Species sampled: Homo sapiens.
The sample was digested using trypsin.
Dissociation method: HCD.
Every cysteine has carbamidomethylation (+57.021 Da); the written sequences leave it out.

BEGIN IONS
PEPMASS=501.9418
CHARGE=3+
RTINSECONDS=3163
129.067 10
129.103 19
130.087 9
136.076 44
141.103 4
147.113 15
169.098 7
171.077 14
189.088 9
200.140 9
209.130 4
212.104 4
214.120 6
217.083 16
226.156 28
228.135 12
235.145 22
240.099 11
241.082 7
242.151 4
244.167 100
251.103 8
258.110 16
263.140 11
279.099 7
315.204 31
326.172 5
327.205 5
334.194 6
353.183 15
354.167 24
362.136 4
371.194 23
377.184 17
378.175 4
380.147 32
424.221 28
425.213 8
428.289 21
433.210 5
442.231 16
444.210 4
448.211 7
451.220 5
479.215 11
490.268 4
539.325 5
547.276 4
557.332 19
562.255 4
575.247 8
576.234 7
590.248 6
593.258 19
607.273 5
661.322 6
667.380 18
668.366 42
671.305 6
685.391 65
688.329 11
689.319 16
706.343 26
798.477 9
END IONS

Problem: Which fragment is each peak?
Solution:
147.113: y1+
244.167: y2+
315.204: y3+
428.289: y4+
557.332: y5+
685.391: y6+
798.477: y7+
217.083: b2+
380.147: b3+
479.215: b4+
593.258: b5+
706.343: b6+
129.103: y1-H2O+
130.087: y1-NH3+
226.156: y2-H2O+
539.325: y5-H2O+
667.380: y6-H2O+
668.366: y6-NH3+
334.194: y6-H2O++
362.136: b3-H2O+
575.247: b5-H2O+
576.234: b5-NH3+
688.329: b6-H2O+
689.319: b6-NH3+
189.088: a2+
451.220: a4+
141.103: internal AP-CO
169.098: internal AP
200.140: internal NL-CO
214.120: internal VN
228.135: internal NL
235.145: internal YV-CO
240.099: internal QE-H2O
242.151: internal IQ
251.103: internal DY-CO
258.110: internal QE
263.140: internal YV
279.099: internal DY
327.205: internal VNL
353.183: internal IQE-H2O
371.194: internal IQE
377.184: internal YVN
442.231: internal QELA
490.268: internal YVNL
136.076: immonium Y

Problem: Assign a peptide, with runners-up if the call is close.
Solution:
#1 TDYVNLIQELAPK 99%